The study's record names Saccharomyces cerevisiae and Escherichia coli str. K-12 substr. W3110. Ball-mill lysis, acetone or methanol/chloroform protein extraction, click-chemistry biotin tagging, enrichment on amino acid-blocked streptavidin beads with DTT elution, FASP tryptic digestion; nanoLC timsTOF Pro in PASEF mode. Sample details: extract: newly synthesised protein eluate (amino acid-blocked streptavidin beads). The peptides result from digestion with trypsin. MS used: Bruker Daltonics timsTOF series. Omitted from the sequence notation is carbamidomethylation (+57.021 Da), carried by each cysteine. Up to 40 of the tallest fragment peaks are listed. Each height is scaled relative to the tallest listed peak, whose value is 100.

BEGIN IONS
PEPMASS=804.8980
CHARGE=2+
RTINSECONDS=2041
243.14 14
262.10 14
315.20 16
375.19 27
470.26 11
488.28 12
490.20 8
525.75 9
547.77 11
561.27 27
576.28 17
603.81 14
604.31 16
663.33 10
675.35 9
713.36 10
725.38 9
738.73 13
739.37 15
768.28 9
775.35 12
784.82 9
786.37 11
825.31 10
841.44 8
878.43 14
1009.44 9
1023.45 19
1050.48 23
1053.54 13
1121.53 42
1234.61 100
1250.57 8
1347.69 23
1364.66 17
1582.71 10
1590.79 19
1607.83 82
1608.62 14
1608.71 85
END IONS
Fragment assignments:
262.10: y2
375.19: y3
488.28: y4
878.43: b7
1050.48: b9
525.75: b9^2+
1121.53: b10
561.27: b10^2+
1234.61: b11
1347.69: b12
470.26: y4-H2O
713.36: b6-H2O
Potential peptides:
  LLKCSEFGDAIIEN | probable, 85%
Formula: C70H113N17O24S
Precursor error: -3.1 ppm
Share of listed intensity explained: 39%
Bonds covered: 5 of 13
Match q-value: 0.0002
Source protein: Isocitrate dehydrogenase [NADP] (icd, P08200)
Neutral mass: 1607.781 Da
Specificity: one end was not made by the enzyme
Residues the ladder does not order: L1-F7, G8-D9, E13-N14